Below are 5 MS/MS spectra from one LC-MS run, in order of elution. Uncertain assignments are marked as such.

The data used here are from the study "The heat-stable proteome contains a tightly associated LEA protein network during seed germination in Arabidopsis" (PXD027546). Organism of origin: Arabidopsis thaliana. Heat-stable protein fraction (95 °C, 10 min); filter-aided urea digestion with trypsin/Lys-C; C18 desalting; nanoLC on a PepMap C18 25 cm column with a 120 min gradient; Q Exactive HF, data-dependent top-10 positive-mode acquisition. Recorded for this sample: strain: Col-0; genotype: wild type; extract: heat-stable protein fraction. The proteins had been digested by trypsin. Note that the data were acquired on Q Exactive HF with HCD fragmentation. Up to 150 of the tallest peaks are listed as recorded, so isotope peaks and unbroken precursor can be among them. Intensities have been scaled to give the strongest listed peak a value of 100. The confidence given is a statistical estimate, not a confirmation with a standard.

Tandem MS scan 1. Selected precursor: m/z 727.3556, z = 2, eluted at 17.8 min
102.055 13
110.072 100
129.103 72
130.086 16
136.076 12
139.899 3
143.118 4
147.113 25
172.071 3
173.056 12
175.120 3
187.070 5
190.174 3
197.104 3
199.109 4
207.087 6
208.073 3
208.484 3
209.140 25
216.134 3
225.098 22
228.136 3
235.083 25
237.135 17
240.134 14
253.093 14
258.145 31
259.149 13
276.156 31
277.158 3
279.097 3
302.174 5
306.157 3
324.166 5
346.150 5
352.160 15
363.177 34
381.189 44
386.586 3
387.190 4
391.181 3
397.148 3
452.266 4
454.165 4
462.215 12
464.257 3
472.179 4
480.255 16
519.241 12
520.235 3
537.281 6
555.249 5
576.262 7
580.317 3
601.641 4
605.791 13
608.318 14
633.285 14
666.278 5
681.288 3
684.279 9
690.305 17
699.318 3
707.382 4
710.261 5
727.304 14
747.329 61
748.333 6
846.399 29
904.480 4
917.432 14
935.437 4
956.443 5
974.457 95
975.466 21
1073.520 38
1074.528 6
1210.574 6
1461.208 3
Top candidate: [+57.0215]-VSHVGAVGGGGGGEEK
Conf.: 0.75
Peak identities: 102.055 [E immonium], 110.072 [H immonium], 129.103 [a1+], 130.086 [y1-NH3+], 147.113 [y1+], 172.071 [int(GGG)], 187.070 [int(GE)], 197.104 [int(SH-CO)], 207.087 [int(SH-H2O)], 209.140 [int(HV-CO)], 216.134 [a2+], 225.098 [int(SH)], 228.136 [int(VGA)], 237.135 [int(HV)], 258.145 [y2-H2O+], 259.149 [y2-H2O+ iso1], 276.156 [y2+], 277.158 [y2+ iso1], 306.157 [int(SHV-H2O)], 324.166 [int(SHV)], 363.177 [b3-H2O+], 381.189 [b3+], 387.190 [y3-H2O+], 462.215 [y4+], 480.255 [b4+], 519.241 [y5+], 537.281 [b5+], 576.262 [y6+], 580.317 [a6+], 605.791 [y14++], 608.318 [b6+], 633.285 [y7+], 690.305 [y8+], 707.382 [b7+], 747.329 [y9+], 748.333 [y9+ iso1], 846.399 [y10+], 917.432 [y11+], 956.443 [y12-H2O+], 974.457 [y12+], 975.466 [y12+ iso1], 1073.520 [y13+], 1074.528 [y13+ iso1], 1210.574 [y14+]

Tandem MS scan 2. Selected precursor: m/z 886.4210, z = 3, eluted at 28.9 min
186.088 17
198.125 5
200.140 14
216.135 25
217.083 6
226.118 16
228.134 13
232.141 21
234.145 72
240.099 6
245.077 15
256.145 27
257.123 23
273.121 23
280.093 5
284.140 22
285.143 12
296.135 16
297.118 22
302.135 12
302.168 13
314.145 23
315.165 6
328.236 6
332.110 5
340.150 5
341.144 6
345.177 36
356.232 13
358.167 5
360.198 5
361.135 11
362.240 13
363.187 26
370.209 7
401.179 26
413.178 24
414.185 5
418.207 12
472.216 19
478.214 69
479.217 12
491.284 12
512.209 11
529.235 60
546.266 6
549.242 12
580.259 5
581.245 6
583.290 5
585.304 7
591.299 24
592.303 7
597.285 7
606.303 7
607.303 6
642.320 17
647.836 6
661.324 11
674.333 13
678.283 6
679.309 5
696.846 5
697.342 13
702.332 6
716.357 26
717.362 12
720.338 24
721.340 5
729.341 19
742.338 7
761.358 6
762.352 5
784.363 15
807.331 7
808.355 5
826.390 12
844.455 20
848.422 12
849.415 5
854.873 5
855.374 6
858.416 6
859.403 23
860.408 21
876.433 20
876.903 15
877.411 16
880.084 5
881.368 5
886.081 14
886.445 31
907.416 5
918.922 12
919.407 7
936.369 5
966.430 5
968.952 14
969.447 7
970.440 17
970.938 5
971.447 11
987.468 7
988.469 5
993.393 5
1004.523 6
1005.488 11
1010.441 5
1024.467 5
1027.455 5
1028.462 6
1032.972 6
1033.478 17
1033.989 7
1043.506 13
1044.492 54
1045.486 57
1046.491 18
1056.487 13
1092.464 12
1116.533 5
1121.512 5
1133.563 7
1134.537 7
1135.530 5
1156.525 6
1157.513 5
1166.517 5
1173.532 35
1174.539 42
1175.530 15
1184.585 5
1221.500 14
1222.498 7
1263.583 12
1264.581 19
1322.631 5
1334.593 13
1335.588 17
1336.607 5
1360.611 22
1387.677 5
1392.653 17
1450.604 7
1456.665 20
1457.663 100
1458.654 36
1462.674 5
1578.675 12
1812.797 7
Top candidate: KGGLSTGDKPGGEHAEEEGVEIDESK isolated at M+2
Conf.: 0.99
Explained intensity: 36%
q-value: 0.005
Stretches of unproven order: K1-L4, S5-T6, G7-D8, P10-E13, S25-K26
Peak identities: 216.135 [y2-H2O+], 226.118 [b3-NH3+], 228.134 [int(GGL)], 234.145 [y2+], 302.168 [int(LST)], 315.165 [int(GGLS)], 328.236 [a4+], 332.110 [int(DES)], 341.144 [int(PGGE)], 345.177 [y3-H2O+], 356.232 [b4+], 361.135 [int(STGD)], 363.187 [y3+], 478.214 [y4+], 479.217 [y4+ iso1], 549.242 [int(PGGEHA)], 591.299 [y5+], 592.303 [y5+ iso1], 661.324 [b14++], 696.846 [b15++], 697.342 [b15++ iso1], 702.332 [y6-H2O+], 716.357 [b8+], 717.362 [b8+ iso1], 720.338 [y6+], 721.340 [y6+ iso1], 761.358 [b16++], 844.455 [b9+], 858.416 [y8-H2O+], 859.403 [y8-NH3+], 860.408 [y8-NH3+ iso1], 876.433 [y8+], 880.084 [p-NH3+++], 918.922 [b19++], 970.440 [y18++], 970.938 [y18++ iso1], 971.447 [y18++ iso2], 987.468 [y9-H2O+], 988.469 [y9-H2O+ iso1], 1005.488 [y9+], 1024.467 [b21-NH3++], 1032.972 [b21++], 1033.478 [b21++ iso1], 1033.989 [b21++ iso2], 1056.487 [y20++], 1134.537 [y10+], 1135.530 [y10+ iso1], 1184.585 [b13+], 1263.583 [y11+], 1264.581 [y11+ iso1], 1334.593 [y12+], 1335.588 [y12+ iso1]

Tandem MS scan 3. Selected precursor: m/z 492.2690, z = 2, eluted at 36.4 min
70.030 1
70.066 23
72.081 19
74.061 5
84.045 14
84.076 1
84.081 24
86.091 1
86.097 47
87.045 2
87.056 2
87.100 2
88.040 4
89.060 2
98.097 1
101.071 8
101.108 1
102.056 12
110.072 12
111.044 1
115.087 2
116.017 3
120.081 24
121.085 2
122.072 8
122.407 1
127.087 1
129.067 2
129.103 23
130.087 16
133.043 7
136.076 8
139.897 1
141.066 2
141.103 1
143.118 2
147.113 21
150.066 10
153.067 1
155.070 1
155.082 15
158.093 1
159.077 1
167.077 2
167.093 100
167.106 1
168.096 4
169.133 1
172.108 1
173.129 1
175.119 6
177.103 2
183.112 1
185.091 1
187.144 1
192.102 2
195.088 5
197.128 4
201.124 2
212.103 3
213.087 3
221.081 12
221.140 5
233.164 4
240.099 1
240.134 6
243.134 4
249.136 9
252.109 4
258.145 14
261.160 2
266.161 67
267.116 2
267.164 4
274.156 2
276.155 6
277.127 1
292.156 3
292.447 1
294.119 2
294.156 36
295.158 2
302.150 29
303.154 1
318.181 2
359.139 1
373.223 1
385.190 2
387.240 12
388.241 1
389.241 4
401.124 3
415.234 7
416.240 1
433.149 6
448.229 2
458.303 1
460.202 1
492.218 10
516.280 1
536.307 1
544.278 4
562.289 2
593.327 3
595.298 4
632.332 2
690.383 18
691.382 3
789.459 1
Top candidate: [+57.0215]-HVPGFIEK
Conf.: 0.45
Next best: H[+57.0215]VPGFIEK (0.45)
The doubt is over which residue is modified.
Peak identities, taking the likeliest candidate: 70.066 [P immonium], 72.081 [V immonium], 84.045 [E-H2O immonium], 84.081 [K-NH3 immonium], 86.097 [L/I immonium], 87.100 [L/I immonium iso1], 101.108 [K immonium], 102.056 [E immonium], 110.072 [H immonium], 120.081 [F immonium], 121.085 [F immonium iso1], 127.087 [int(PG-CO)], 129.103 [y1-H2O+], 130.087 [y1-NH3+], 147.113 [y1+], 155.082 [int(PG)], 167.093 [a1+], 168.096 [a1+ iso1], 169.133 [int(VP-CO)], 195.088 [b1+], 197.128 [int(VP)], 233.164 [int(FI-CO)], 243.134 [int(IE)], 258.145 [y2-H2O+], 261.160 [int(FI)], 266.161 [a2+], 267.164 [a2+ iso1], 276.155 [y2+], 294.156 [b2+], 295.158 [b2+ iso1], 302.150 [int(PGF)], 303.154 [int(PGF) iso1], 318.181 [int(GFI)], 389.241 [y3+], 415.234 [int(PGFI)], 416.240 [int(PGFI) iso1], 448.229 [b4+], 536.307 [y4+], 544.278 [int(PGFIE)], 593.327 [y5+], 595.298 [b5+], 690.383 [y6+], 691.382 [y6+ iso1], 789.459 [y7+]

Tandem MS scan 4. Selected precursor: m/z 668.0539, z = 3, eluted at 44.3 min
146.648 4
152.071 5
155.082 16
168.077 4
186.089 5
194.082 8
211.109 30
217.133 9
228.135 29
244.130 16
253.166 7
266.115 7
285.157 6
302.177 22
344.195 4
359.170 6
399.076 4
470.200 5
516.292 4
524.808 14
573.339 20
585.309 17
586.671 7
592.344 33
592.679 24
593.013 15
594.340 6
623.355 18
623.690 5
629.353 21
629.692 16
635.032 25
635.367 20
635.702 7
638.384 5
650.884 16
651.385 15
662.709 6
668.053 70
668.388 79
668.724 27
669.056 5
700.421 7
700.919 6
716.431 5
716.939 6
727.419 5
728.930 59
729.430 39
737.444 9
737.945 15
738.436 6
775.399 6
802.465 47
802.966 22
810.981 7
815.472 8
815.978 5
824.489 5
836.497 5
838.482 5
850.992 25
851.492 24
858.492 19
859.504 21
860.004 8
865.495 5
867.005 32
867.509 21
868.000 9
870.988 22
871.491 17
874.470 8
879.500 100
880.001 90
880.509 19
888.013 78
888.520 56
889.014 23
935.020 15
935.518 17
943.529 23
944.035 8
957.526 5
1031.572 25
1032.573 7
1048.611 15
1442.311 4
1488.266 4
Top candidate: VQGPFGVIRPPLRGQRPQ
Conf.: 0.90
Explained intensity: 75%
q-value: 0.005
Specificity: one end was not made by the enzyme
Stretches of unproven order: G6-R9, P10-R13, Q15-R16, P17-Q18
Peak identities: 155.082 [int(GP)], 186.089 [int(QG)], 211.109 [b2-NH3+], 228.135 [b2+], 244.130 [y2+], 285.157 [b3+], 359.170 [int(GPFG)], 516.292 [y9-NH3++], 524.808 [y9++], 573.339 [y15+++], 585.309 [y5+], 592.344 [y16+++], 592.679 [y16+++ iso1], 593.013 [y16+++ iso2], 594.340 [y10-NH3++], 635.032 [y17+++], 635.367 [y17+++ iso1], 635.702 [y17+++ iso2], 650.884 [y11-NH3++], 651.385 [y11-NH3++ iso1], 668.053 [p+++], 668.388 [p+++ iso1], 668.724 [p+++ iso2], 669.056 [p+++ iso3], 700.421 [b13-H2O++], 700.919 [b13-H2O++ iso1], 728.930 [b14-H2O++], 729.430 [b14-H2O++ iso1], 737.444 [y13++], 737.945 [b14++], 802.465 [y14-NH3++], 802.966 [y14-NH3++ iso1], 810.981 [y14++], 850.992 [y15-NH3++], 851.492 [y15-NH3++ iso1], 859.504 [y15++], 860.004 [y15++ iso1], 879.500 [y16-NH3++], 880.001 [y16-NH3++ iso1], 880.509 [y16-NH3++ iso2], 888.013 [y16++], 888.520 [y16++ iso1], 943.529 [y17-NH3++], 944.035 [y17-NH3++ iso1], 1031.572 [y9-NH3+], 1032.573 [y9-NH3+ iso1], 1048.611 [y9+]

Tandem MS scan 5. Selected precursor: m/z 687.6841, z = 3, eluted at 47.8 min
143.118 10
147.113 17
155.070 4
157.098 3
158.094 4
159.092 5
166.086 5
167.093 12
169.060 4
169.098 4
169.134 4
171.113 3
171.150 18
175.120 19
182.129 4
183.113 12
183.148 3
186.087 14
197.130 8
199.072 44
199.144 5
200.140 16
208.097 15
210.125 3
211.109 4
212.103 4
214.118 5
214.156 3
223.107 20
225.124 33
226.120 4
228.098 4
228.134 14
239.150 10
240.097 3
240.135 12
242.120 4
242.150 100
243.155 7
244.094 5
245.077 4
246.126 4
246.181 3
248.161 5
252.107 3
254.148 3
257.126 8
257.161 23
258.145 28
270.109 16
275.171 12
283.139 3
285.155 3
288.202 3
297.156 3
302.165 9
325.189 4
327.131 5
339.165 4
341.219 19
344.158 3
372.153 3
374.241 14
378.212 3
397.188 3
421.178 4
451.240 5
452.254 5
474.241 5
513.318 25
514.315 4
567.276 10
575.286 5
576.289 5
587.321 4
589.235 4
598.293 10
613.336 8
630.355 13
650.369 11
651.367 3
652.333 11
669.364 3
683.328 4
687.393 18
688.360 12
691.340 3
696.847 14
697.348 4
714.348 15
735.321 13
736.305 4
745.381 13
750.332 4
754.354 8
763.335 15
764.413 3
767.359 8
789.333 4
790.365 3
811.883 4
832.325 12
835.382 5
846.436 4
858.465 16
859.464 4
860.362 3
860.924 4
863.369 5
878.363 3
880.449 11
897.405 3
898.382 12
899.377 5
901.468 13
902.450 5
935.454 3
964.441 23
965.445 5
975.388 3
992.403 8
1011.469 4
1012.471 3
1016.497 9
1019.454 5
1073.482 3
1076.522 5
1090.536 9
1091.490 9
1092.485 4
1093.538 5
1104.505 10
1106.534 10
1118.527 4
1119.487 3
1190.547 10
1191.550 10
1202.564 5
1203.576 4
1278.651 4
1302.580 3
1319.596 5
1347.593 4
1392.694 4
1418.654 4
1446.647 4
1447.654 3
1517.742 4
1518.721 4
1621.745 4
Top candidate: IQVVNDNGQNVLDQQVQK + a sodium ion in place of a proton (+21.982 Da) (site open)
Conf.: 0.90
Peak identities: 147.113 [y1+], 214.156 [a2+], 225.124 [b2-NH3+], 242.150 [b2+], 243.155 [b2+ iso1], 257.161 [y2-H2O+], 258.145 [y2-NH3+], 275.171 [y2+], 341.219 [b3+], 374.241 [y3+], 613.336 [y5-NH3+], 630.355 [y5+], 652.333 [b6-NH3+], 669.364 [b6+], 696.847 [y12++], 697.348 [y12++ iso1], 750.332 [y6-NH3+], 754.354 [y13++], 767.359 [y6+], 860.924 [y15++], 880.449 [y7+], 1076.522 [y9-NH3+], 1278.651 [y11+], 1392.694 [y12+], 1621.745 [y14+]